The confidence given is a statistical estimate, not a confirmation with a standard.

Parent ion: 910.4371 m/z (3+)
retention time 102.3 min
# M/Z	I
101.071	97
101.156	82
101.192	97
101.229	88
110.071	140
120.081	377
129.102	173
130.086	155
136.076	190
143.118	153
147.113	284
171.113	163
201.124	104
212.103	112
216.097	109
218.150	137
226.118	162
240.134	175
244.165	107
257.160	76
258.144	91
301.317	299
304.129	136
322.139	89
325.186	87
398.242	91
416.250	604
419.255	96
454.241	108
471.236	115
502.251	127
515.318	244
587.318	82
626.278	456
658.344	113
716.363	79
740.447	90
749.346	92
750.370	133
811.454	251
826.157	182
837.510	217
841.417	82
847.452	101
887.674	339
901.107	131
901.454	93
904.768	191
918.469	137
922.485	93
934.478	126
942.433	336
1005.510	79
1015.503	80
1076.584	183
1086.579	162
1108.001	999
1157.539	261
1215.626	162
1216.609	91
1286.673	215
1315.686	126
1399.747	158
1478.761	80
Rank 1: ARGADRMSSFGDFVALSDICDVPTAK (prob. 90%)
Elemental formula: C116H185N33O39S2
Precursor error: -2.0 ppm
Backbone bonds with an ion: 9 of 25
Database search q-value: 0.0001
From protein: Bifunctional purine biosynthesis protein ATIC (Atic, Q9CWJ9)
Protein positions: 306-331
Organism: Mus musculus
Neutral mass: 2728.289 Da
Order taken from the database: A1-D5, R6-D12, F13-V14, A15-L16, S17-D18, I19-D21, P23-T24
Identified fragments: b21++ (1108.001), y4+ (416.250), b12++ (626.278), imm. F (120.081), b18++ (942.433), y1+ (147.113), b22++ (1157.539), y5+ (515.318), precursor-NH3+++ (904.768), y1-H2O+ (129.102), int VA (171.113), y1-NH3+ (130.086), int VA-CO (143.118), y2+ (218.150), int SSF-H2O (304.129), b5+ (471.236), y2-NH3+ (201.124), b14++ (749.346), y4-H2O+ (398.242), int SSF (322.139), b16++ (841.417), y14+ (1478.761)

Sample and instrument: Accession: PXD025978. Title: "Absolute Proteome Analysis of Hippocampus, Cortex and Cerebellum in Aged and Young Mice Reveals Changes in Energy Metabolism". This one is from Mus musculus. Conditions of this sample: strain: C57BL/10J; extract: SDS lysate, MED FASP LysC and trypsin digest. Proteolytic enzyme: trypsin. Instrument used: Q Exactive HF. Fragmentation used: HCD.